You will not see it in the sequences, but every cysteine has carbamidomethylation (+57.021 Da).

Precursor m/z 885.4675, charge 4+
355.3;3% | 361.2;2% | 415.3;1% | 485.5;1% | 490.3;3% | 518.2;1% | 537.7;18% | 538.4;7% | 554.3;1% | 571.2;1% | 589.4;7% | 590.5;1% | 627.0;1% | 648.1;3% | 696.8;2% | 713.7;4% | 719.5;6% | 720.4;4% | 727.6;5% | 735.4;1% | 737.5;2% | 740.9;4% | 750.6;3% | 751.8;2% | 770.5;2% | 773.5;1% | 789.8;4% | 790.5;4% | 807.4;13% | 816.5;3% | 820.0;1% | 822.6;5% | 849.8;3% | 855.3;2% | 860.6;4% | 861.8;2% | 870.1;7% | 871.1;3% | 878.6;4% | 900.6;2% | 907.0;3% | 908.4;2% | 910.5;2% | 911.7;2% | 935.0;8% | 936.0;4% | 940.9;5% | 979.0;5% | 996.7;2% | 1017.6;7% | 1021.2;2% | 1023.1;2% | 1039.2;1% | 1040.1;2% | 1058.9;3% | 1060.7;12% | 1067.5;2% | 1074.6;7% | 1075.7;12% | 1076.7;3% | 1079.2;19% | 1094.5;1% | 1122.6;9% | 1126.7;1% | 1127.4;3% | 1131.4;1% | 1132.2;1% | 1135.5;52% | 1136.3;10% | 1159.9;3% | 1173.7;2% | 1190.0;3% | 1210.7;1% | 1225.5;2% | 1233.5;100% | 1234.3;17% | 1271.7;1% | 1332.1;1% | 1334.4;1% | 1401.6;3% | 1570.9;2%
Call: LTAAPVAHSVWQTTLVHIDDLPVPVASMVEGER - 90%
Precursor mass error: +3.4 ppm; Explained intensity: 51%; Protein: DNA photolyase, putative (Tb11.01.4170, Q382U6); Location: 376-408; Species: Trypanosoma brucei; Precursor neutral mass: 3537.841 Da; Stretches of unproven order: L1-H17, I18-L21, P22-V23, P24-V25, S27-M28, G31-E32
Marked peaks: 490.3 y4, 589.4 y5, 807.4 y7, 878.6 y8, 1074.6 y10, 537.7 y10++, 907.0 b17++, 1135.5 b21++, 1233.5 b23++, 1060.7 b30+++, 1122.6 b32+++, 790.5 y7-NH3, 860.6 y8-H2O, 590.5 y5 M+1

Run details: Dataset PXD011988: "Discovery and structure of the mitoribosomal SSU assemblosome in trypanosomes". The sample comes from Trypanosoma brucei brucei TREU927. Affinity-purified small subunit assembly intermediate of the Trypanosoma brucei mitochondrial ribosome was analysed by LC-MS/MS to inventory mitoribosomal proteins and maturation factors. The inventory supported a cryo-EM structure. No comparison groups are designed. Experimental condition: strain: TREU927; material: affinity-purified mitoribosomal small subunit assembly intermediate. Proteins were cut into peptides with trypsin. Measurements were performed with LTQ Orbitrap Elite as the instrument. Expect fragment mass errors of up to 0.5 m/z.